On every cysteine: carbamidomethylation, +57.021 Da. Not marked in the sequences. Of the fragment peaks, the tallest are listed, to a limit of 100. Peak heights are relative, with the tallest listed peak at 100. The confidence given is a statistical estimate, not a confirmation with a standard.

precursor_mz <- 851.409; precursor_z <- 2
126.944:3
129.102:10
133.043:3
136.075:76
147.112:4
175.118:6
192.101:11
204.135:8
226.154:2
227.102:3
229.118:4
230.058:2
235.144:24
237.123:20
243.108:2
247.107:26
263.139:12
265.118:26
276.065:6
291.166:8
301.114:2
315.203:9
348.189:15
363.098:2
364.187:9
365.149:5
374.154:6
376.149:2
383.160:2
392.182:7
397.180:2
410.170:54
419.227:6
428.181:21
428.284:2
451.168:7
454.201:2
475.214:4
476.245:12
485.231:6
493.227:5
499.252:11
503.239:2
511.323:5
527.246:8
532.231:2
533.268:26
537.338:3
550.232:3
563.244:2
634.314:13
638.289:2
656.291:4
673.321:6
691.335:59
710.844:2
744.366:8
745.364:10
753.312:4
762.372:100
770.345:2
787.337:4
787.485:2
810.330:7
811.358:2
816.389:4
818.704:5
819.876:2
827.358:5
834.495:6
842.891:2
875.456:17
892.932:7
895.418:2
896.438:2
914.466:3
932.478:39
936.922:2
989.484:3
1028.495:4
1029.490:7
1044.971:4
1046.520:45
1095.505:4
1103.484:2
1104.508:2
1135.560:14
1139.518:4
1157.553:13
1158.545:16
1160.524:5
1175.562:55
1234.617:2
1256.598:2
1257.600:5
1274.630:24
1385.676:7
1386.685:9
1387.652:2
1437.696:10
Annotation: y1 +K 147.112; y2 +G 204.135; y3 +S 291.166; y4 +G 348.189; y5 +A 419.227; y6 +G 476.245; y7 +G 533.268; y8 +T 634.314; y9 +G 691.335; y10 +A 762.372; y11 +I 875.456; y12 +G 932.478; y13 +N 1046.520; y14 +E 1175.562; y15 +V 1274.630; y16 +Y 1437.696; b2 +YT 265.118; b3 +Y 428.181; b4 +V 527.246; b5 +E 656.291; b7 +NG 827.358; y1-H2O 129.102; y9-H2O 673.321; y10-H2O 744.366; y12-H2O 914.466; y13-NH3 1029.490; y14-H2O 1157.553; y14-NH3 1158.545; y15-NH3 1257.600; y16-NH3^2 710.844; b2-H2O 247.107; b3-H2O 410.170; b6-NH3 753.312; b7-NH3 810.330; a2 237.123; a4 499.252; parent-NH3^2 842.891; int. VE 229.118; int. YV-CO 235.144; int. GGAG 243.108; int. YV 263.139; int. ENG 301.114; int. TYV 364.187; int. YVE 392.182; int. TYVE 493.227; imm(Y) 136.075
Suggested sequence: YTYVENGIAGTGGAGSGK
Match probability: 99%
Chemical formula: C73H112N20O27 | Theoretical neutral mass: 1700.8006 Da | Bonds covered: 16 of 17 | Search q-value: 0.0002 | Neutral mass: 1700.803 Da | Order taken from the database: Y1-T2

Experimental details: Digestion protease: trypsin. MS/MS fragmentation: HCD.